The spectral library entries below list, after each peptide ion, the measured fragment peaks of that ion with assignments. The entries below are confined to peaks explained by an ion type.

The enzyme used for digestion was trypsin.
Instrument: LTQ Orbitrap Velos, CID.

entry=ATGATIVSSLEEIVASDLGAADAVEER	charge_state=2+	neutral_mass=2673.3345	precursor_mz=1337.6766
       ProductMz    intensity (%)              Ion
         433.204               10              y3+
         532.270                5              y4+
         603.308               18              y5+
         718.333               29              y6+
         789.371               36              y7+
         860.407               30              y8+
         917.430               69              y9+
        1012.533                6         b11-H2O+
        1030.517               32             y10+
        1141.574                8         b12-H2O+
        1145.541               46             y11+
        1159.581               11             b12+
        1232.572               82             y12+
        1254.657               22         b13-H2O+
        1272.669               24             b13+
        1285.585                8         y13-H2O+
        1303.610              100             y13+
        1353.722               19         b14-H2O+
        1371.729               20             b14+
        1402.677               53             y14+
        1424.761               21         b15-H2O+
        1442.766               23             b15+
        1511.789                9         b16-H2O+
        1515.755               16             y15+
        1529.799               11             b16+
        1626.809                5         b17-H2O+
        1644.817               24             b17+
        1739.894               12         b18-H2O+
        1757.907               17             b18+
        1773.847               11             y17+
        1814.939                8             b19+
        1885.965               11             b20+
        1886.960               14        b20+ iso1
        1973.954                5             y19+
END
Est. probability: 0.99

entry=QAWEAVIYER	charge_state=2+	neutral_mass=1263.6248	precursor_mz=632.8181
       ProductMz    intensity (%)              Ion
         304.161               15              y2+
         316.129                5      internal WE
         368.170                5          b3-H2O+
         369.153               12          b3-NH3+
         386.181                7              b3+
         387.162                7     internal AWE
         467.224               87              y3+
         497.213               18          b4-H2O+
         498.196               12          b4-NH3+
         515.225                9              b4+
         533.271               10             y8++
         568.248               10          b5-H2O+
         569.234               39          b5-NH3+
         580.307              100              y4+
         586.260                5              b5+
         623.813               98       prec-H2O++
         667.318               11          b6-H2O+
         668.302               55          b6-NH3+
         679.375               41              y5+
         685.327               10              b6+
         750.411               52              y6+
         780.400                9          b7-H2O+
         781.387               32          b7-NH3+
         798.414               10              b7+
         879.455               27              y7+
         944.451                6          b8-NH3+
        1065.535               61              y8+
        1072.508                6          b9-H2O+
END
Est. probability: 0.99

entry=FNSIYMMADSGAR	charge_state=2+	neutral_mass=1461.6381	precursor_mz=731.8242
       ProductMz    intensity (%)              Ion
         262.118               15              b2+
         331.139               19          b3-H2O+
         390.208               20              y4+
         444.223               25          b4-H2O+
         505.235               36              y5+
         576.266               39              y6+
         707.310               44              y7+
         838.355               48              y8+
        1001.416              100              y9+
        1114.500               13             y10+
        1201.526               23             y11+
END
Est. probability: 0.99

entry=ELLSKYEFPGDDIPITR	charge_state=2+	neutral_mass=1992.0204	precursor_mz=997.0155
       ProductMz    intensity (%)              Ion
         486.303               34              y4+
         599.386               67              y5+
         714.413               31              y6+
         716.397               13          b6-H2O+
         734.408               10              b6+
         819.411               16            y14++
         845.438               11          b7-H2O+
         863.452               21              b7+
         983.514              100              y9+
        1010.518               16              b8+
        1130.583               42             y10+
        1259.628               33             y11+
        1279.624               11             b11+
        1376.629               13         b12-H2O+
        1394.642               24             b12+
        1422.684               45             y12+
        1507.730               15             b13+
END
Est. probability: 0.99

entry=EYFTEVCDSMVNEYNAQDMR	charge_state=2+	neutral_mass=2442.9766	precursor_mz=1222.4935
       ProductMz    intensity (%)              Ion
         421.186                8              y3+
         549.243               16              y4+
         620.280               21              y5+
         734.323               55              y6+
         751.323               14          b6-H2O+
         769.335               11              b6+
         897.386               49              y7+
         987.372                9              b8+
        1026.427               27              y8+
        1056.393               10          b9-H2O+
        1074.402               11              b9+
        1123.441                8          y9-NH3+
        1140.471              100              y9+
        1187.438               16         b10-H2O+
        1239.538               37             y10+
        1286.504               20         b11-H2O+
        1304.510               29             b11+
        1370.570               16             y11+
        1418.553                9             b12+
        1457.614               18             y12+
        1529.596               10         b13-H2O+
        1530.576                9         b13-NH3+
        1547.592               22             b13+
        1572.631               13             y13+
        1675.642               37             y14+
        1710.660               14             b14+
        1774.705               11             y15+
END
Est. probability: 0.99

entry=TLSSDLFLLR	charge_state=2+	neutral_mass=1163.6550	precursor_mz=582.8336
       ProductMz    intensity (%)              Ion
         175.119                3              y1+
         187.144               23              a2+
         215.138               18              b2+
         288.202               10              y2+
         401.285               12              y3+
         466.763               12         y8-H2O++
         475.767                4             y8++
         504.229                6              b5+
         548.354               15              y4+
         573.829                8       prec-H2O++
         599.302                4          b6-H2O+
         617.312                6              b6+
         661.439                9              y5+
         746.376                4          b7-H2O+
         764.378                4              b7+
         776.466                5              y6+
         859.453                3          b8-H2O+
         863.497               12              y7+
         877.465                5              b8+
         932.520                7          y8-H2O+
         950.528              100              y8+
         972.541                4          b9-H2O+
         990.544                4              b9+
END
Est. probability: 0.99